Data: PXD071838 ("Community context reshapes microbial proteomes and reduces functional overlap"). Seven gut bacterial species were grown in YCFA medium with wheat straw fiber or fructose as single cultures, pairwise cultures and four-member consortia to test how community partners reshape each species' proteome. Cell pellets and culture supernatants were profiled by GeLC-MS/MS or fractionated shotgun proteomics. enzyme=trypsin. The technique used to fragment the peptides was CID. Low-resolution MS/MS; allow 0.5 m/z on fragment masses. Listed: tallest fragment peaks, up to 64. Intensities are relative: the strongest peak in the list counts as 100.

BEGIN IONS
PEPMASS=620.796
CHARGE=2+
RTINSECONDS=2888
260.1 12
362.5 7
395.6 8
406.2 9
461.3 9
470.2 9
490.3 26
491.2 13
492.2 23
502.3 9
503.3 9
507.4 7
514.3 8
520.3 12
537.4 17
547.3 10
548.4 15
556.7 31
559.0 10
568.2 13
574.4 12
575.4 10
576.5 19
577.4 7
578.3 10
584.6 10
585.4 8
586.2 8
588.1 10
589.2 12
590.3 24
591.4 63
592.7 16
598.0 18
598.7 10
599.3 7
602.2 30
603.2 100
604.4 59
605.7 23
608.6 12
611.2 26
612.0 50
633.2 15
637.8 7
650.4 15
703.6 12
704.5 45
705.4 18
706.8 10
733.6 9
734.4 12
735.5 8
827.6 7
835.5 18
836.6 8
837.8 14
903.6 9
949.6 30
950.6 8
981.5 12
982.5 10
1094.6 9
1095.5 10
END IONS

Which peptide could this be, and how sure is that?
AGYNMLTDDIK
ID confidence: 0.99

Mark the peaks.
y2 260.1
y4 490.3
y5 591.4
y6 704.5
y7 835.5
y8 949.6
y9++ 556.7
b4 406.2
b5 537.4
b6 650.4
b9 981.5
y5-NH3 574.4
y9-NH3 1095.5
b5-NH3 520.3
b7-NH3 734.4
b10 or y9-H2O 1094.6
precursor-H2O++ 612.0
y6 iso1 705.4
b7-NH3 iso1 735.5
y7 iso1 836.6
y8 iso1 950.6

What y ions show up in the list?
y2, y4, y5, y6, y7, y8 and y9.

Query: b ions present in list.
b4, b5, b6 and b9.